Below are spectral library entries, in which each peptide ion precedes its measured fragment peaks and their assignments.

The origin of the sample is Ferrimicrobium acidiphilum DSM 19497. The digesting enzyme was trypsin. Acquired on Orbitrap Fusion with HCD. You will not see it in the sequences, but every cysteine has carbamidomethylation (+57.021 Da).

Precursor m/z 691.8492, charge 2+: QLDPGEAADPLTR
155.081   3 internal-PG, 175.118   4 y1, 196.144   4, 197.128   11, 213.087   2 internal-DP
214.154   16 a2, 224.139   4 b2-H2O, 225.123   10 b2-NH3, 242.149   9 b2, 256.128   2
276.165   2 y2, 284.124   13 internal-PGE, 339.166   25 b3-H2O, 340.151   8 b3-NH3, 355.161   6 internal-PGEA
357.176   11 b3, 399.151   4 internal-DPGE, 437.205   2 b4-NH3, 469.275   2 y4-NH3, 470.187   3
486.304   72 y4, 494.223   4 b5-NH3, 504.759   3 y10-H2O++, 513.765   34 y10++, 541.227   10 internal-PGEAAD
571.279   4 y11++, 601.330   8 y5, 623.274   3 b6-NH3, 656.253   2, 672.369   15 y6
674.328   2, 682.845   39 parent-H2O++, 743.406   36 y7, 872.448   10 y8, 873.440   3
879.386   9 b9-H2O, 929.471   18 y9, 1026.522   100 y10, 1124.532   2 y11-NH3, 1141.548   31 y11
Assignment confidence: high, 99%

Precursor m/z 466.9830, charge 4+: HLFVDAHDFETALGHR
156.592   5 y2++, 173.388   7, 175.119   16 y1, 185.103   8 y3++, 223.155   19 a2
241.645   13 y4++, 251.150   33 b2, 312.177   10 y2, 352.174   4 y3-NH3, 369.199   100 y3
380.208   5 b3-H2O, 398.219   7 b3, 418.538   4 y11+++, 482.283   62 y4, 527.758   7
541.757   23 b9++, 553.321   21 y5, 592.282   10, 600.239   4, 606.278   43 b10++
612.314   17 b5, 634.791   6, 635.293   7, 639.293   4, 647.797   59 b11-H2O++
654.368   9 y6, 656.802   25 b11++, 683.323   14, 683.815   10, 685.303   8
692.325   7 b12++, 692.821   8 b12++ isotope, 734.353   6 y13++, 772.320   4, 783.408   4 y7
832.360   4, 961.403   6, 1044.441   9, 1045.463   7, 1062.451   5
Assignment confidence: high, 99%

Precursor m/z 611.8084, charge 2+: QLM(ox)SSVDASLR
112.050   7, 143.117   5, 175.119   8 y1, 180.102   5, 196.144   9
197.128   11, 214.155   21 a2, 224.139   15 b2-H2O, 242.150   9 b2, 251.115   16
308.163   7, 322.152   17, 371.174   6 b3-H2O, 372.110   7, 372.160   42 b3-NH3
375.239   7 y3, 389.187   6 b3, 441.181   5, 446.272   28 y4, 510.206   7
528.214   7, 553.786   5, 561.301   40 y5, 570.808   42, 602.807   100 parent-H2O++
610.038   5, 660.370   30 y6, 729.388   5 y7-H2O, 747.402   36 y7, 798.404   6
816.418   11 y8-H2O, 834.435   94 y8, 861.141   5, 890.448   5, 901.539   40
917.471   41 y9-CH4SO, 972.576   17, 973.598   6, 981.470   48 y9, 1134.476   6
Assignment confidence: high, 99%

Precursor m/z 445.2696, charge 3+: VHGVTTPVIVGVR
149.045   4, 169.133   11 internal-PV-CO, 173.385   9, 175.119   8 y1, 185.164   4 internal-VI-CO
197.128   6 internal-PV, 213.160   4 internal-VI, 237.134   5 b2, 274.188   3 y2, 289.158   4 b6-H2O++
294.156   7 b3, 314.183   5 y3-NH3, 324.677   5, 331.209   49 y3, 337.684   8 b7-H2O++
341.018   13, 346.689   6 b7++, 359.028   36, 370.245   16 y7++, 393.224   8 b4
413.250   5 y4-NH3, 429.088   10, 430.277   73 y4, 430.344   4, 476.261   9 b5-H2O
494.272   5 b5, 533.282   4, 543.361   100 y5, 551.294   8, 559.298   11
567.327   4 a6, 577.310   37 b6-H2O, 595.320   49 b6, 642.430   18 y6, 739.483   17 y7
747.410   5, 763.444   5 a8, 773.433   3 b8-H2O, 791.440   36 b8, 904.524   7 b9
Assignment confidence: high, 99%